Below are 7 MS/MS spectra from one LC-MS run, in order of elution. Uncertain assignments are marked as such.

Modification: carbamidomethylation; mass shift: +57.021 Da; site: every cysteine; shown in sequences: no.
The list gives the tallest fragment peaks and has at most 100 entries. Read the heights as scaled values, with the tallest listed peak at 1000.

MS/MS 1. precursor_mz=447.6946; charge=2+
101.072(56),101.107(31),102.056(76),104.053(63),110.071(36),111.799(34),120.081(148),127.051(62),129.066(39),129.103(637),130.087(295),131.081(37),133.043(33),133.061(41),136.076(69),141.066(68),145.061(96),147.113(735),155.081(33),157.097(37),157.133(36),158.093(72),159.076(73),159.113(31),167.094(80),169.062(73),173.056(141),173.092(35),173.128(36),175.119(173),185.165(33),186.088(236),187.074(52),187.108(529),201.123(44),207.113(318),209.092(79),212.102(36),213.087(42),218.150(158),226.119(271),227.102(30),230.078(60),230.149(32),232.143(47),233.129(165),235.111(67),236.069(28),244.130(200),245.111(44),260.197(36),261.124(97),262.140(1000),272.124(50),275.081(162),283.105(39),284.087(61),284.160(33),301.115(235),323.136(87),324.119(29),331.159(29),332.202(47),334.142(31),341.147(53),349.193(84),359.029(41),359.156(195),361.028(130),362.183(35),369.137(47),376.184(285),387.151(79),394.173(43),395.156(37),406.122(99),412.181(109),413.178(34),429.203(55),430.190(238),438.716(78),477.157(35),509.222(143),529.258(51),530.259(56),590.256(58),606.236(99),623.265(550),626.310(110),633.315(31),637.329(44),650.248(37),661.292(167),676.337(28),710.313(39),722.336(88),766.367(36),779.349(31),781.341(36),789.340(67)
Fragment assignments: 147.113 [y1], 218.150 [y2], 349.193 [y3], 509.222 [y4], 623.265 [y5], 722.336 [y6], 779.349 [y7], 173.056 [b2], 272.124 [b3], 129.103 [y1-H2O], 130.087 [y1-NH3], 201.123 [y2-NH3], 606.236 [y5-NH3], 369.137 [b4-NH3], 145.061 [a2], 244.130 [a3], 406.122 [internal NCM], 477.157 [internal NCMA], 101.107 [immonium K], 104.053 [immonium M], 133.043 [immonium C(cam)]
Hits:
#1 DGVNCMAK (secure)
Modified residues: only the fixed ones | Elemental formula: C34H59N11O13S2 | Share of listed intensity explained: 33% | Bond coverage: 7 of 7

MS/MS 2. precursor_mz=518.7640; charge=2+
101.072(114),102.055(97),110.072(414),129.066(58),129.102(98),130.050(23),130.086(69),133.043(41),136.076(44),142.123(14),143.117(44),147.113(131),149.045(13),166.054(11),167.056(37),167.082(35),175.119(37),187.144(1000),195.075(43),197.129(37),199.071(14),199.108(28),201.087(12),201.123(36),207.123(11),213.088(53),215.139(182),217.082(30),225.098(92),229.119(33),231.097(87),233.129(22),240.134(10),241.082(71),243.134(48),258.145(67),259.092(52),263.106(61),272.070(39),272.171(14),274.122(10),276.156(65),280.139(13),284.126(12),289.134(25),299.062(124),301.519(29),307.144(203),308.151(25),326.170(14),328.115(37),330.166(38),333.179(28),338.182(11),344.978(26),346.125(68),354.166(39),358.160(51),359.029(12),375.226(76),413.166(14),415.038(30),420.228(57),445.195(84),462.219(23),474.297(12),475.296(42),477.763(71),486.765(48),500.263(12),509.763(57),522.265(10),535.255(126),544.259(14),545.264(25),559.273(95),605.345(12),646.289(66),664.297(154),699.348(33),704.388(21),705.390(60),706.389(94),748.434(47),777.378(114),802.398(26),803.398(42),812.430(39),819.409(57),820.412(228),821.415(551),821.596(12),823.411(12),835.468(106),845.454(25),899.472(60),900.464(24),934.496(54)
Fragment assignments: 175.119 [y1], 812.430 [y6], 899.472 [y7], 225.098 [b2], 338.182 [b3], 699.348 [b6], 522.265 [y4-CH4SO], 748.434 [y6-CH4SO], 835.468 [y7-CH4SO], 486.765 [p-CH4SO(2+)], 509.763 [p-H2O(2+)], 110.072 [immonium H], 136.076 [immonium Y]
Hits:
#1 HSLLTM(ox)YR (probable)
Modified residues: oxidation on M6 | Elemental formula: C45H73N13O13S | Share of listed intensity explained: 15% | Bond coverage: 5 of 7

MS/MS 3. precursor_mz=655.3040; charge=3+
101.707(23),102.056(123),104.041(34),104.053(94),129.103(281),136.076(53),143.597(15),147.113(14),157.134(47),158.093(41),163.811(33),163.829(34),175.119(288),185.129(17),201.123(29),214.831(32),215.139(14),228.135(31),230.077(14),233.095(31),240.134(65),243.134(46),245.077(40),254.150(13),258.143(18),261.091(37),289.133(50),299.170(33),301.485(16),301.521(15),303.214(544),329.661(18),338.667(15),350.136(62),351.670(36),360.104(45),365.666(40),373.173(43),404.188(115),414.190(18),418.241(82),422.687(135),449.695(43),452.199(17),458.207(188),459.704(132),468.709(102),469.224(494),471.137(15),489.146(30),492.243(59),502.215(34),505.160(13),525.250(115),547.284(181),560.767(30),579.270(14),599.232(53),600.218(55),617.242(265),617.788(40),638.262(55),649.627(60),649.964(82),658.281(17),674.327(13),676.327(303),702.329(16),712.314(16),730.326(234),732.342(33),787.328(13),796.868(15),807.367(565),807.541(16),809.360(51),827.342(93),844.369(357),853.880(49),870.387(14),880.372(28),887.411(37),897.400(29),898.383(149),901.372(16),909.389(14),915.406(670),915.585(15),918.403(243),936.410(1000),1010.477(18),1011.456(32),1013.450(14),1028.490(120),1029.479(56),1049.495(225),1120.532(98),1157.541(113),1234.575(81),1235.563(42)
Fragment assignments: 175.119 [y1], 303.214 [y2], 418.241 [y3], 547.284 [y4], 676.327 [y5], 338.667 [y5(2+)], 807.367 [y6], 404.188 [y6(2+)], 936.410 [y7], 468.709 [y7(2+)], 1049.495 [y8], 525.250 [y8(2+)], 1120.532 [y9], 560.767 [y9(2+)], 1234.575 [y10], 617.788 [y10(2+)], 674.327 [y11(2+)], 853.880 [y14(2+)], 918.403 [y15(2+)], 258.143 [b2], 373.173 [b3], 502.215 [b4], 617.242 [b5], 730.326 [b6], 365.666 [b6(2+)], 844.369 [b7], 422.687 [b7(2+)], 915.406 [b8], 458.207 [b8(2+)], 1028.490 [b9], 1157.541 [b10], 579.270 [b10(2+)], 158.093 [y1-NH3], 143.597 [y2-NH3(2+)], 329.661 [y5-H2O(2+)], 459.704 [y7-H2O(2+)], 909.389 [y15-H2O(2+)], 240.134 [b2-H2O], 599.232 [b5-H2O], 600.218 [b5-NH3], 712.314 [b6-H2O], 827.342 [b7-NH3], 897.400 [b8-H2O], 898.383 [b8-NH3], 449.695 [b8-NH3(2+)], 1010.477 [b9-H2O], 1011.456 [b9-NH3], 702.329 [a6], 887.411 [a8], 649.627 [p-NH3(3+)], 157.134 [internal AI-CO], 185.129 [internal AI], 215.139 [internal IE-CO], 228.135 [internal IN], 233.095 [internal EM-CO], 243.134 [internal IE], 245.077 [internal ED], 261.091 [internal EM], 299.170 [internal INA], 360.104 [internal DED], 489.146 [internal EDED], 505.160 [internal MEED], 102.056 [immonium E], 104.053 [immonium M], 649.964 [p-NH3(3+) isotope]
Hits:
#1 KEDEDINAIEMEEDKR (secure)
Modified residues: none | Elemental formula: C79H130N22O34S | Share of listed intensity explained: 82% | Bond coverage: 15 of 15

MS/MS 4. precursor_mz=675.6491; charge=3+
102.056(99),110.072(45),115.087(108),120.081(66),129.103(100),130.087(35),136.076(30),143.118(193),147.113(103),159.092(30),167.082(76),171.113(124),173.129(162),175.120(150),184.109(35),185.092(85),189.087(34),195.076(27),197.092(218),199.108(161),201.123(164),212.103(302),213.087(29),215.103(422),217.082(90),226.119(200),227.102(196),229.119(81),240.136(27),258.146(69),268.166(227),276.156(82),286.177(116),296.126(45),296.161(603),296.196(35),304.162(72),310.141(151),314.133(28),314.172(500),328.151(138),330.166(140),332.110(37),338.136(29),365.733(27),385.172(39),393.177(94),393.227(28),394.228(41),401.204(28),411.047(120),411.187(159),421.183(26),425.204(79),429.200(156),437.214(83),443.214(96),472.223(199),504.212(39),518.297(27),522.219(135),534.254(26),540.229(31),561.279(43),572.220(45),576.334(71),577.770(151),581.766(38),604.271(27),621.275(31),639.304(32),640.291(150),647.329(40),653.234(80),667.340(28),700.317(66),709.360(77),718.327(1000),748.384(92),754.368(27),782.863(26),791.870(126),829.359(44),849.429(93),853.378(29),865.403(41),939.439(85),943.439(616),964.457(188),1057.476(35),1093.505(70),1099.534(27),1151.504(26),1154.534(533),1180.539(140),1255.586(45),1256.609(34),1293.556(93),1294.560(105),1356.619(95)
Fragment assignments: 147.113 [y1], 276.156 [y2], 621.275 [y5], 718.327 [y6], 943.439 [y8], 472.223 [y8(2+)], 1057.476 [y9], 1154.534 [y10], 577.770 [y10(2+)], 1255.586 [y11], 1356.619 [y12], 791.870 [y14(2+)], 215.103 [b2], 314.172 [b3], 443.214 [b4], 129.103 [y1-H2O], 130.087 [y1-NH3], 258.146 [y2-H2O], 700.317 [y6-H2O], 829.359 [y7-NH3], 782.863 [y14-H2O(2+)], 197.092 [b2-H2O], 296.161 [b3-H2O], 425.204 [b4-H2O], 286.177 [a3], 167.082 [internal PS-H2O], 171.113 [internal TP-CO], 173.129 [internal TV-CO], 184.109 [internal PN-CO], 185.092 [internal PS], 189.087 [internal SE-CO], 199.108 [internal TP], 201.123 [internal TV], 212.103 [internal PN], 217.082 [internal SE], 226.119 [internal PQ], 227.102 [internal EP], 229.119 [internal VE], 296.126 [internal PSE-H2O], 310.141 [internal PET-H2O], 314.133 [internal PSE], 328.151 [internal PET], 330.166 [internal TVE], 429.200 [internal PETT], 437.214 [internal PNPQ], 572.220 [internal PSEEE], 640.291 [internal PETTPN], 102.056 [immonium E]
Hits:
#1 (ac)-ATVEPETTPNPQPSEEEK (secure)
Modified residues: acetylation on the N-terminus | Elemental formula: C85H133N21O36 | Share of listed intensity explained: 70% | Bond coverage: 12 of 17

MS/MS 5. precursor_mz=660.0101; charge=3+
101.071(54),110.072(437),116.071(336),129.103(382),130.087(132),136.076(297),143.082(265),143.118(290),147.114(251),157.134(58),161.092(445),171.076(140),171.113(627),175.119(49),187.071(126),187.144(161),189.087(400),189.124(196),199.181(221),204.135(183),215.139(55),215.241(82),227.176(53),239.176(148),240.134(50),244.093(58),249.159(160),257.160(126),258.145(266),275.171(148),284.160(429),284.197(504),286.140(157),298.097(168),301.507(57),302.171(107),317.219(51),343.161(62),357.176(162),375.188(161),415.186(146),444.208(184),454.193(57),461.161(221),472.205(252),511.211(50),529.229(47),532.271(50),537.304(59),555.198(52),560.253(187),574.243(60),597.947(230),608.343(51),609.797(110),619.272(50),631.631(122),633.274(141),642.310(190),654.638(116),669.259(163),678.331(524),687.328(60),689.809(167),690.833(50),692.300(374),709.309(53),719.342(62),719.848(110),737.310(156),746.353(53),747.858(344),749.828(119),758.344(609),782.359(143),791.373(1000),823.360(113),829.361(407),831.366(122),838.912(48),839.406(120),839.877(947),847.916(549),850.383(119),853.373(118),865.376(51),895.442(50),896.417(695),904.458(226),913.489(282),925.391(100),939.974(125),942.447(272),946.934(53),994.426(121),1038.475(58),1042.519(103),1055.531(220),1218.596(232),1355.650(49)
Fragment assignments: 147.114 [y1], 204.135 [y2], 317.219 [y3], 537.304 [y5], 608.343 [y6], 913.489 [y9], 690.833 [y14(2+)], 719.342 [y15(2+)], 747.858 [y16(2+)], 791.373 [y17(2+)], 847.916 [y18(2+)], 904.458 [y19(2+)], 939.974 [y20(2+)], 171.113 [b2], 284.197 [b3], 129.103 [y1-H2O], 130.087 [y1-NH3], 1218.596 [y12-H2O], 838.912 [y18-H2O(2+)], 839.406 [y18-NH3(2+)], 143.118 [a2], 240.134 [internal LSG-H2O], 258.145 [internal LSG], 110.072 [immonium H], 136.076 [immonium Y]
Hits:
#1 VALLSGGGSGHEPAHAGYIGK (secure)
Modified residues: none | Elemental formula: C87H136N26O27 | Share of listed intensity explained: 34% | Bond coverage: 13 of 20
Further peaks fit a co-eluting peptide: STLYCHYLLHCQEQK, charge 3, m/z 660.64; its peaks: 189.087 [b2], 275.171 [y2], 302.171 [b3], 532.271 [y4], 692.300 [y5], 829.361 [y6], 925.391 [b7], 942.447 [y7], 1038.475 [b8], 1055.531 [y8], 1355.650 [y10]

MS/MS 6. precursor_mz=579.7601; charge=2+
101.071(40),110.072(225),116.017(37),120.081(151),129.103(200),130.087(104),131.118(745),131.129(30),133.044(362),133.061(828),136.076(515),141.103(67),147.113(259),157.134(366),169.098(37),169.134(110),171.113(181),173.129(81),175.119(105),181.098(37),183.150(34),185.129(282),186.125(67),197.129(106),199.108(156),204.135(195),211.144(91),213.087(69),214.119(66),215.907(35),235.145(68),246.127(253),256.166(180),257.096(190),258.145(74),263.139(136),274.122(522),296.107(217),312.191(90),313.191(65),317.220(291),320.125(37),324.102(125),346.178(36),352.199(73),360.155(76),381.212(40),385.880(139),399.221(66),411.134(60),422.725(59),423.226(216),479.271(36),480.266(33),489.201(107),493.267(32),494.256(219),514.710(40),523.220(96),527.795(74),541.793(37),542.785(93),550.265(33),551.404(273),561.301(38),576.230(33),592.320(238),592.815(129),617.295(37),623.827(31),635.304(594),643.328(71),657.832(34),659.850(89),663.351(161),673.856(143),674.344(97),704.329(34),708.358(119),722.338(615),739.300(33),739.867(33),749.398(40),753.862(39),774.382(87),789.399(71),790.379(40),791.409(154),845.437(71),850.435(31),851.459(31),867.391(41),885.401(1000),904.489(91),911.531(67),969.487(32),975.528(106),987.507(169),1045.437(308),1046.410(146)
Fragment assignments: 147.113 [y1], 423.226 [y3], 635.304 [y5], 722.338 [y6], 885.401 [y7], 1045.437 [y8], 523.220 [y8(2+)], 274.122 [b2], 129.103 [y1-H2O], 130.087 [y1-NH3], 258.145 [y2-H2O], 617.295 [y5-H2O], 704.329 [y6-H2O], 867.391 [y7-H2O], 514.710 [y8-NH3(2+)], 246.127 [a2], 360.155 [internal PDF], 411.134 [internal CYS], 489.201 [internal PDFE], 120.081 [immonium F], 133.044 [immonium C(cam)], 136.076 [immonium Y]
Hits:
#1 LCYSPDFEK (favoured)
#2 ICYSPDFEK (outside chance)
Leucine and isoleucine cannot be told apart here.

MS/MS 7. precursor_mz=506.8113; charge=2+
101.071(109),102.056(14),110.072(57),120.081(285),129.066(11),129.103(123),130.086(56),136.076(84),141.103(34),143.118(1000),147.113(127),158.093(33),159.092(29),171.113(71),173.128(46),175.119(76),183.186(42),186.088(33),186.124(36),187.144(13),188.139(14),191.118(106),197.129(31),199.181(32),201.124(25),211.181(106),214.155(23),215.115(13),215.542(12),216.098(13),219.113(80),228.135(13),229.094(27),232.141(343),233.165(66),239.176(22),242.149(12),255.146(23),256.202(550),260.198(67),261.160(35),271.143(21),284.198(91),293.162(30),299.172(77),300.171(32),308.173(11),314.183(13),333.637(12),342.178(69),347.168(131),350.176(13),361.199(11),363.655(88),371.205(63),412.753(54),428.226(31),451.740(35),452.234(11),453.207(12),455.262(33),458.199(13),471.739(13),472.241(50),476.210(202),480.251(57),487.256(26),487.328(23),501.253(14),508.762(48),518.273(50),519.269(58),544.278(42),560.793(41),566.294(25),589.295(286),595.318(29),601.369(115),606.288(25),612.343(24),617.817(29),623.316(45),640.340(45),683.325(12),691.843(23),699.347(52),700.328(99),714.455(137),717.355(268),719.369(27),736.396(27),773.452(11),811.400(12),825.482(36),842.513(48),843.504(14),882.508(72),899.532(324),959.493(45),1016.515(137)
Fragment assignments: 147.113 [y1], 260.198 [y2], 487.328 [y4], 601.369 [y5], 714.455 [y6], 842.513 [y7], 899.532 [y8], 171.113 [b2], 299.172 [b3], 640.340 [b6], 129.103 [y1-H2O], 130.086 [y1-NH3], 825.482 [y7-NH3], 882.508 [y8-NH3], 623.316 [b6-NH3], 736.396 [b7-NH3], 143.118 [a2], 342.178 [internal LNN], 455.262 [internal LNNI], 101.071 [immonium Q]
Hits:
#1 IGQLNNIIK (secure)
Modified residues: none | Elemental formula: C45H81N13O13 | Share of listed intensity explained: 35% | Bond coverage: 8 of 8

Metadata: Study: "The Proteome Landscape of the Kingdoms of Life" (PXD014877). A survey of the proteomes of about 100 taxonomically diverse organisms from all kingdoms of life (bacteria, archaea, protists, fungi, plants, animals), measured with one standardized workflow using a microstructured chromatography column. Eukaryotic digests were split into 8 high-pH reversed-phase fractions, while prokaryotes were measured as single runs. The data are used to compare proteome composition across species and to train peptide property prediction. Sample details: organism: Gallus gallus; fraction: high-pH fraction 7. Digestion: trypsin. How were the spectra acquired? On Q Exactive, using HCD.